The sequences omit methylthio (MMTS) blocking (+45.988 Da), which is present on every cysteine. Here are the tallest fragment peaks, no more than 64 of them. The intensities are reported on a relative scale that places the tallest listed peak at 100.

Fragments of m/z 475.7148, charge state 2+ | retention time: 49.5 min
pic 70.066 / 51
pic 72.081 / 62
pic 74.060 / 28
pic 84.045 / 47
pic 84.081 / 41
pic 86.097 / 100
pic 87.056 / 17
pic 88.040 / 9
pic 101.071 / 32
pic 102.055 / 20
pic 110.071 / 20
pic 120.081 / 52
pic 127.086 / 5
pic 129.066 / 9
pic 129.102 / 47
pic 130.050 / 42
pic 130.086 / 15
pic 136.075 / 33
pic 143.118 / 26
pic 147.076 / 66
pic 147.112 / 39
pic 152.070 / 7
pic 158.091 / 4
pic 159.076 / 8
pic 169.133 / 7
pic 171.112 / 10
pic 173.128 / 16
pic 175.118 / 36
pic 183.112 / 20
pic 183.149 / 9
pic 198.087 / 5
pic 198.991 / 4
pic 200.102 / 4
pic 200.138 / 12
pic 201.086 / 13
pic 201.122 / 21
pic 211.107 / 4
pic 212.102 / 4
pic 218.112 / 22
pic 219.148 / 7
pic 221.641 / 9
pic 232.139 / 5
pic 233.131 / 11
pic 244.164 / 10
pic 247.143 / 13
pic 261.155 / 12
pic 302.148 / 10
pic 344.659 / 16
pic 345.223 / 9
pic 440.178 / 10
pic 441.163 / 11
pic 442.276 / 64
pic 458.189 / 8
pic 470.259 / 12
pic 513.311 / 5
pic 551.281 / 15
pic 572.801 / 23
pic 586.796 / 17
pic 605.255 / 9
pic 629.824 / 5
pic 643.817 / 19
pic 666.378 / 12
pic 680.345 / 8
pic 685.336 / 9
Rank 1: QVDDFQAQ
Chance of being right: 98%
Explained intensity: 32% | Cleavages seen: 4 of 7 | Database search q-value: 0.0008 | Species: Saccharomyces cerevisiae | Precursor neutral mass: 949.415 Da | Residues whose order the peaks leave open: Q1-D4
Ions assigned: 147.08 is y1 | 218.11 is y2 | 458.19 is b4 | 605.26 is b5 | 129.07 is y1-H2O | 130.05 is y1-NH3 | 200.10 is y2-H2O | 201.09 is y2-NH3 | 211.11 is b2-NH3 | 440.18 is b4-H2O | 441.16 is b4-NH3 | 101.07 is a1 | 200.14 is a2 | 72.08 is immonium V | 84.05 is immonium Q-NH3 | 88.04 is immonium D | 120.08 is immonium F

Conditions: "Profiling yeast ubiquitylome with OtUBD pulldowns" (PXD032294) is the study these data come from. This sample is of Saccharomyces cerevisiae origin. The sample: material: whole cell lysate, affinity pulldown eluate; medium: YPD; time: mid-exponential phase. Peptides were produced with trypsin as the protease. Instrument: Q Exactive.